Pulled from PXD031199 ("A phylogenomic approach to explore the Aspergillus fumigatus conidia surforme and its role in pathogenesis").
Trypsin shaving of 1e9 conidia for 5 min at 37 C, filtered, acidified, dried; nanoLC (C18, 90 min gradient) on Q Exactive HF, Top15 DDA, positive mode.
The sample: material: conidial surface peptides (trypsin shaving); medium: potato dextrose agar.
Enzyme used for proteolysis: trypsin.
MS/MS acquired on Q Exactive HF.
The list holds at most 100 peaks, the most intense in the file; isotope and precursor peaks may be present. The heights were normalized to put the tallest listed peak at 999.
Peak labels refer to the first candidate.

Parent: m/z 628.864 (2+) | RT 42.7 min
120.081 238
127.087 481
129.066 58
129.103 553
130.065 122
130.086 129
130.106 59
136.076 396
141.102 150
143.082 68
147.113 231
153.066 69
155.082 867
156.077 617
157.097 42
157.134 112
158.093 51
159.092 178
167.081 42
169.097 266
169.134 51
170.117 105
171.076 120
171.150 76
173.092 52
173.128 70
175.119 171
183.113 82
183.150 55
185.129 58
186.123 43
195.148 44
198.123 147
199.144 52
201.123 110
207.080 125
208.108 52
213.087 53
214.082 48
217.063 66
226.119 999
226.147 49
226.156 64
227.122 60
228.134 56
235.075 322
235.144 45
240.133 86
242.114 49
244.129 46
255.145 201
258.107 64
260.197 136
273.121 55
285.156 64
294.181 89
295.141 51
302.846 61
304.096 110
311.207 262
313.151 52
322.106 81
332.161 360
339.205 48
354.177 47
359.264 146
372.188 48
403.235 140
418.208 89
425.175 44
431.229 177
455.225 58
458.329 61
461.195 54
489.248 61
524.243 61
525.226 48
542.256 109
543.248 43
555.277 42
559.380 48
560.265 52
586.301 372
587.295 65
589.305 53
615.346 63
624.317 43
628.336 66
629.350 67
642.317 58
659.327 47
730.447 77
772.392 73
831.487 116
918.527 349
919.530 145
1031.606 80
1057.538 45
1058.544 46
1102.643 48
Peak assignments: 147.113: y1 | 260.197: y2 | 359.264: y3 | 458.329: y4 | 559.380: y5 | 730.447: y7 | 831.487: y8 | 918.527: y9 | 1031.606: y10 | 1102.643: y11 | 155.082: b2 | 226.119: b3 | 339.205: b4 | 129.103: y1-H2O | 130.086: y1-NH3 | 208.108: b3-H2O | 127.087: a2 | 198.123: a3 | 311.207: a4 | 273.121: int TGN | 372.188: int GNTV | 130.106: y1-H2O isotope | 227.122: b3 isotope | 919.530: y9 isotope
First choice: GPAISTGNTVVLK [99%]
Formula: C55H97N15O18
Theoretical neutral mass: 1255.7136 Da
Matched intensity: 40%
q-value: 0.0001
Precursor neutral mass: 1255.713 Da
Order taken from the database: G1-P2, G7-N8